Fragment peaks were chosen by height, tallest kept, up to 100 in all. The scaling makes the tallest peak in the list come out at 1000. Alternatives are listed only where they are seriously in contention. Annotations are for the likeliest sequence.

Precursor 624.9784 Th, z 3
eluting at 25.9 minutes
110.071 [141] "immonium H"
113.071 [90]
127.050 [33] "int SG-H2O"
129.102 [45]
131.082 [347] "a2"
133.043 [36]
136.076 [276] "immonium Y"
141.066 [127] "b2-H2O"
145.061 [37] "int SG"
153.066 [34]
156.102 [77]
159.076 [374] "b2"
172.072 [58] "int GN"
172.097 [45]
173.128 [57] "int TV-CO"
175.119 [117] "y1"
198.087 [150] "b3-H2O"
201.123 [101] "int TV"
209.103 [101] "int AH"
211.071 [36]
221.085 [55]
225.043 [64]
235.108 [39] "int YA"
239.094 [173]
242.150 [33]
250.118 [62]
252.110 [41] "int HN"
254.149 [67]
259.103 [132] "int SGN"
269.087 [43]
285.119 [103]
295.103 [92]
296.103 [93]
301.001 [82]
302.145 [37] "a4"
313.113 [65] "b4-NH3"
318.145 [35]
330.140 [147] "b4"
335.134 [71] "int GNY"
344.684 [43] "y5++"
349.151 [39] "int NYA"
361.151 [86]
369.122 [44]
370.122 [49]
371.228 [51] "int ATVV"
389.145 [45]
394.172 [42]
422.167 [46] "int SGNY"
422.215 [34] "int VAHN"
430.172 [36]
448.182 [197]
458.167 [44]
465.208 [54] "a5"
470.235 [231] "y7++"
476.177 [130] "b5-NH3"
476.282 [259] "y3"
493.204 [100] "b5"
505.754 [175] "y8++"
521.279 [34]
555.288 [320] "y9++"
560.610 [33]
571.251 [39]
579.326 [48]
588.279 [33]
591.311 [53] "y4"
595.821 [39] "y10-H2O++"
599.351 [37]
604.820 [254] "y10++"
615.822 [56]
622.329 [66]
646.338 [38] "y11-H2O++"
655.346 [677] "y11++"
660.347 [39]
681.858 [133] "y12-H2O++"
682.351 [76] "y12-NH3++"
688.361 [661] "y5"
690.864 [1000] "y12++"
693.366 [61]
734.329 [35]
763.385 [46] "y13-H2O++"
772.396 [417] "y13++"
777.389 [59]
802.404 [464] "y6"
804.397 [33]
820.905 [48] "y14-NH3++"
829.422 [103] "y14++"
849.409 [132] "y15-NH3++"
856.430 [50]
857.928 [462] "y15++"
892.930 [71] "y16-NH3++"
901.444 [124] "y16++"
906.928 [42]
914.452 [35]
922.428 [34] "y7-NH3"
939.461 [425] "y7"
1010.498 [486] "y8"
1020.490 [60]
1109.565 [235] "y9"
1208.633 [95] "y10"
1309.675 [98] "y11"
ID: ASGNYATVVAHNPDTK[+72.0211]R [likely]
Measured neutral mass: 1871.913 Da

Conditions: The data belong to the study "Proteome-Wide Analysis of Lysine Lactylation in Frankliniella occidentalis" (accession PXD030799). Organism of origin: Frankliniella sp. BIOUG14947-G11. Recorded for this sample: material: whole insect; extract: anti-lactyllysine immunoaffinity enrichment. Protein cleavage by trypsin. MS2 spectra: HCD, acquired on Q Exactive HF.